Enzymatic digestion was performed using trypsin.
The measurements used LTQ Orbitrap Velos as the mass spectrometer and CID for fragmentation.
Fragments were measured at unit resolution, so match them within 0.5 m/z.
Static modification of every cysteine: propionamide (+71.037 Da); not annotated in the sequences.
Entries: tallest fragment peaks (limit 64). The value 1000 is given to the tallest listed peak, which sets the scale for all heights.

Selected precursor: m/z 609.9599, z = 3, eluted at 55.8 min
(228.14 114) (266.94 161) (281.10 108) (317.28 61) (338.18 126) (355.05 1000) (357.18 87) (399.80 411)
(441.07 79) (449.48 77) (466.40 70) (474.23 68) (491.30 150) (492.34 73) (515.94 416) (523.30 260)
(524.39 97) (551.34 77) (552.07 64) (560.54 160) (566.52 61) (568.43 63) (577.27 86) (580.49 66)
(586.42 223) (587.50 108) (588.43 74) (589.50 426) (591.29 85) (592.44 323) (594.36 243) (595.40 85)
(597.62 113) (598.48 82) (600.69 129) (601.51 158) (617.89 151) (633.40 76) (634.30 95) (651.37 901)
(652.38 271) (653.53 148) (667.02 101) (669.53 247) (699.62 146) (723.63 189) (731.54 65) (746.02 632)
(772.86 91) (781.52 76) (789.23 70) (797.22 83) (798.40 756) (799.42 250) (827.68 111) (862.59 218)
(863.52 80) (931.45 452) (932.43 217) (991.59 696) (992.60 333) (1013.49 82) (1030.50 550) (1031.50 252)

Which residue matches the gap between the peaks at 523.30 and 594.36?
The gap is 71.06, which matches alanine (A), residue mass 71.04.

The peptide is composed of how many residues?
A total of 17 residues.

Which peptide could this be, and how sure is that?
YAANAPDIDVFGANAYR
Reliability: very strong, 99%

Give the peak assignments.
y6 651.37; y7 798.40; b15^2 746.02; b10 1030.50; b9 931.45; b11^2 589.50; b10^2 515.94; b8-H2O^2 or y7^2 399.80; y6 13C 652.38; y4 523.30; b10 13C 1031.50; y7 13C 799.42; y12^2 669.53; y5 594.36; b9 13C 932.43; b12^2 617.89; b5 491.30; y2 338.18; b16^2 827.68; y4 13C 524.39; y6-NH3 634.30; y5-NH3 577.27; y5 13C 595.40; b10-NH3 1013.49; y8^2 449.48; y6-H2O 633.40; b9^2 466.40; b5-NH3 474.23; b11-H2O^2 580.49

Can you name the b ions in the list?
b5, b9, b10, b11, b12, b15 and b16.

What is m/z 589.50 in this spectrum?
The annotation at m/z 589.50 is b11^2, which stands for the first 11 residues (YAANAPDIDVF), charge 2+.

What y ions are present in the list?
y2, y4, y5, y6, y7, y8 and y12.